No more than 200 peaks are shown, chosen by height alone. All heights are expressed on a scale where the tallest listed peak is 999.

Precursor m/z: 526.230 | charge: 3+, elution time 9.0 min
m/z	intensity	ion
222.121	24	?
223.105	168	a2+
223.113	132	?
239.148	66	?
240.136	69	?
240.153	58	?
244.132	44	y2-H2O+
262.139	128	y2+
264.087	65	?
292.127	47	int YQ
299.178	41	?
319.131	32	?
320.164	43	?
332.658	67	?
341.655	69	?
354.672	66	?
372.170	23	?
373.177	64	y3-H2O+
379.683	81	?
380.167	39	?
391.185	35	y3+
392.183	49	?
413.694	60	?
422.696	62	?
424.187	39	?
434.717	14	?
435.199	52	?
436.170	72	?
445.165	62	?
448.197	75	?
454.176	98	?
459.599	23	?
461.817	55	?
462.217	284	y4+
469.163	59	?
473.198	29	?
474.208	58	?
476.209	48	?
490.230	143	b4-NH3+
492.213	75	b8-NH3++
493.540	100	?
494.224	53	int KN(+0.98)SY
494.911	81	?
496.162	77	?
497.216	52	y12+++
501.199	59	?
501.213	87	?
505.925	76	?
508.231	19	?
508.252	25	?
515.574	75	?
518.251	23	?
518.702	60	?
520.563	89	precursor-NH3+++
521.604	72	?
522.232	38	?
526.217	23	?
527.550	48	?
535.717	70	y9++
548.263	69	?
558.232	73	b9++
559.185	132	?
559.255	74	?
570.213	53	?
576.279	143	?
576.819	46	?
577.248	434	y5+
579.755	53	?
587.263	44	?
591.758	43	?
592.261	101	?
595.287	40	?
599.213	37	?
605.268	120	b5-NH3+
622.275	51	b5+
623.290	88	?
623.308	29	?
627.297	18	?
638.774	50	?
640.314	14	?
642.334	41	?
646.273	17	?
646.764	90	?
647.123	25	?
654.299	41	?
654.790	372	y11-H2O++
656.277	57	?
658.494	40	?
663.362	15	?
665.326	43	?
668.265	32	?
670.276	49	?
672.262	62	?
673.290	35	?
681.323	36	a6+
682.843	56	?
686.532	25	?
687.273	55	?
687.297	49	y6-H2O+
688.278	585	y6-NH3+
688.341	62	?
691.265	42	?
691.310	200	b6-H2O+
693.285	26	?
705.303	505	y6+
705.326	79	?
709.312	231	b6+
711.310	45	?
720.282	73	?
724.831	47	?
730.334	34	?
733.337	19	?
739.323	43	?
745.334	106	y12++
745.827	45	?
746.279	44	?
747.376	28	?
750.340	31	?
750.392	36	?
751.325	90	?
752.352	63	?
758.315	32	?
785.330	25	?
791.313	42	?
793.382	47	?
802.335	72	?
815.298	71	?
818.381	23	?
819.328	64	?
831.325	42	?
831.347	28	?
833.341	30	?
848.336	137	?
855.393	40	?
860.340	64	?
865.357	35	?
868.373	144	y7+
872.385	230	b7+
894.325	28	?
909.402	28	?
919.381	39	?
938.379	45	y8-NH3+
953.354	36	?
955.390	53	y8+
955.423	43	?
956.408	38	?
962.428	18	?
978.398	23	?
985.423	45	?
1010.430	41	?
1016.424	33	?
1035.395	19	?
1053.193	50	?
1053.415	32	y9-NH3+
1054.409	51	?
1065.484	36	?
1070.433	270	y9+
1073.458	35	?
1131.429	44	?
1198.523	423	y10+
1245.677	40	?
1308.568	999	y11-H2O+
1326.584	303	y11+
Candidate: SYQKN(+0.98)SYQDAEDK
Certainty: almost certain
Alternative assignments: none found
Calculated monoisotopic mass: 1575.6689 Da; Cleavages seen: 11 of 12; Neutral mass: 1575.668 Da; Order taken from the database: D12-K13

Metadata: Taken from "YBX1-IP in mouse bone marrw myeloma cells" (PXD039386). The biological source of the sample is Mus musculus. Conditions of this sample: material: bone marrow myeloma cells; treatment: immunoprecipitation with anti-YBX1 antibody; extract: YBX1 immunoprecipitate, in-gel trypsin digest. The proteins had been digested by trypsin. Instrument: Q Exactive HF (fragmentation by CID).